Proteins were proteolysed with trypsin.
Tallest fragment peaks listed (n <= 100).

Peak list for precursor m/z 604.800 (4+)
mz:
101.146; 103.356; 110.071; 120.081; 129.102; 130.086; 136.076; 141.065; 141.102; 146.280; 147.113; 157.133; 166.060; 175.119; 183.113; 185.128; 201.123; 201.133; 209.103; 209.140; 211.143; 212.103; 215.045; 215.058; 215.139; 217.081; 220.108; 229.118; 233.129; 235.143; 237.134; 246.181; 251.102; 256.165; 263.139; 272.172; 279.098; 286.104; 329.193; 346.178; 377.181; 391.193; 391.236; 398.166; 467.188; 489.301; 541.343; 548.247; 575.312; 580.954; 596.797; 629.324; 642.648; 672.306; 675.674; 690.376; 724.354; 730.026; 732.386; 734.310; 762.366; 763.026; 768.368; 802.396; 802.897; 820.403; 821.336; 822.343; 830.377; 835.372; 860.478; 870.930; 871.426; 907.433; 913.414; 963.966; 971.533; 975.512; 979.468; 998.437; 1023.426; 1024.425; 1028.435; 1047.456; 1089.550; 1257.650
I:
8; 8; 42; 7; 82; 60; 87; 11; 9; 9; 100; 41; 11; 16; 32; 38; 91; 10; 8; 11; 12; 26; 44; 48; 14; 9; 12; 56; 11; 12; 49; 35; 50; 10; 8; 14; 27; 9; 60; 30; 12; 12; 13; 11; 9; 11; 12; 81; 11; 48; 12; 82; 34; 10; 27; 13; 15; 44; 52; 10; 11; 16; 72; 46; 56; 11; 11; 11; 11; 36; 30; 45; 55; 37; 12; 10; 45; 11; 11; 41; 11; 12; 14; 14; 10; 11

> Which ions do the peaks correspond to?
{"147.113": "y_1 +K", "246.181": "y_2 +V", "489.301": "y_5 +TAA", "732.386": "y_7 +NE", "860.478": "y_8 +K", "975.512": "y_9 +D", "1089.550": "y_10 +N", "1257.650": "y_12 +PA", "629.324": "y_12 2+", "802.396": "y_16 2+", "870.930": "y_17 2+ +H", "580.954": "y_17 3+", "642.648": "y_19 3+ +NA", "675.674": "y_20 3+ +V", "730.026": "y_21 3+ +Y", "768.368": "y_22 3+ +D", "229.118": "b_2 +ID", "129.102": "y_1-H2O", "130.086": "y_1-NH3", "201.123": "a_2", "209.103": "int. AH", "235.143": "int. YV-CO", "251.102": "int. DY-CO", "263.139": "int. YV", "279.098": "int. DY", "377.181": "int. YVN", "398.166": "int. PAND", "110.071": "imm. H", "136.076": "imm. Y", "802.897": "y_16 2+ isotope", "871.426": "y_17 2+ isotope"}

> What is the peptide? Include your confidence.
1. IDYVNAHGTSTPANDKNETAAVK - high, 99%

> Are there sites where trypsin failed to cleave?
It contains 1, located after K16.

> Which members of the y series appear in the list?
y1, y2, y5, y7, y8, y9, y10, y12, y16, y17, y19, y20, y21 and y22.

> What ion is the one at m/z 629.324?
m/z 629.324 = y_12 2+; the last 12 residues (PANDKNETAAVK), charge 2+.

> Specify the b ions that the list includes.
b2.